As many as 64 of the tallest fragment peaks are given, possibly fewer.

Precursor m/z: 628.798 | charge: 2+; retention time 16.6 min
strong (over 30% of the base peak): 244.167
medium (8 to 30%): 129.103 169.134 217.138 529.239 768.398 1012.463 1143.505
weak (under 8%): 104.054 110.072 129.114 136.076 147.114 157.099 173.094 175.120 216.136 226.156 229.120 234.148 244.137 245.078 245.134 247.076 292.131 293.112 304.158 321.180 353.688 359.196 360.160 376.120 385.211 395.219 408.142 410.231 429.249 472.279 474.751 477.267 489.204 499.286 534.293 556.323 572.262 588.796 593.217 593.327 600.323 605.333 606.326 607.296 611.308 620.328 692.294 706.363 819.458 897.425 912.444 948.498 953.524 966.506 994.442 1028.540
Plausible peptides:
1) IMDEYAGGVSKS | confident
Molecular formula: C53H85N13O20S
Calculated monoisotopic mass: 1255.5755 Da
Share of listed intensity explained: 34%
Backbone bonds with an ion: 9 of 11
Observed mass: 1255.581 Da
Order not shown by the fragments: G8-V9, K11-S12
Matched peaks: 217.14 is a2, 1012.46 is y10, 1143.51 is y11, 768.40 is y8, 605.33 is y7, 534.29 is y6, 245.13 is b2, 897.43 is y9, 216.14 is y2-H2O, 321.18 is y3, 304.16 is y3-NH3, 360.16 is b3, 376.12 is int(MDE), 104.05 is imm. M, 408.14 is int(DEY), 234.15 is y2, 292.13 is int(YAG), 994.44 is y10-H2O, 477.27 is y5, 136.08 is imm. Y, 489.20 is b4, 572.26 is y11^2

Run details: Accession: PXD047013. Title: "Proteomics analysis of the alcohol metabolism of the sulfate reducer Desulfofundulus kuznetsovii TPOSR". Biological source: Desulfofundulus sp. TPOSR. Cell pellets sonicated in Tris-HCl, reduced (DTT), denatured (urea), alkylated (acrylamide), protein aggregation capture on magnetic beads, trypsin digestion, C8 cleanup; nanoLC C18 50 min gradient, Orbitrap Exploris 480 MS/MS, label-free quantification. The sample: strain: TPOSR (DSM 110707); genome: GCF_011393055.1; material: cells; time: mid-exponential phase. The protein sample was treated with trypsin for digestion. The spectra come from Orbitrap Exploris 480, and fragmentation was by HCD.